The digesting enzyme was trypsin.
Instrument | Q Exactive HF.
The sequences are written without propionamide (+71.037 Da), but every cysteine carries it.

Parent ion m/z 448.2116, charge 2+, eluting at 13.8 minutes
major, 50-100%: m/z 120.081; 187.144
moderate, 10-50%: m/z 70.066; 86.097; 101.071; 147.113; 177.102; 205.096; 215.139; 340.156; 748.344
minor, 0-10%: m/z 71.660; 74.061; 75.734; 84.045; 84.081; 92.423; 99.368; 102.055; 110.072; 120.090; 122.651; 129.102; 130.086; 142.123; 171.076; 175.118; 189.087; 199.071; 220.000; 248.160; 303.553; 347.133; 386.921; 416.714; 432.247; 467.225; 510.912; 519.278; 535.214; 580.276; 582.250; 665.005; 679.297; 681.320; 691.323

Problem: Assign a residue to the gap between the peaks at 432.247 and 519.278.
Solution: The gap is 87.031, which matches serine (S), residue mass 87.032.

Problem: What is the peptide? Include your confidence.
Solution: {"FGGDSPSTK": 0.99}

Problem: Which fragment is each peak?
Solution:
147.113 y1 +K
248.160 y2 +T
432.247 y4 +PS
519.278 y5 +S
691.323 y7 +GD
748.344 y8 +G
205.096 b2 +FG
129.102 y1-H2O
130.086 y1-NH3
177.102 a2
171.076 int. ST-H2O
189.087 int. ST
70.066 immonium P
74.061 immonium T
84.081 immonium K-NH3
120.081 immonium F

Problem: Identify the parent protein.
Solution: Epidermal growth factor receptor kinase substrate 8-like protein 2 (EPS8L2, G5E5T1), residues 351 to 359.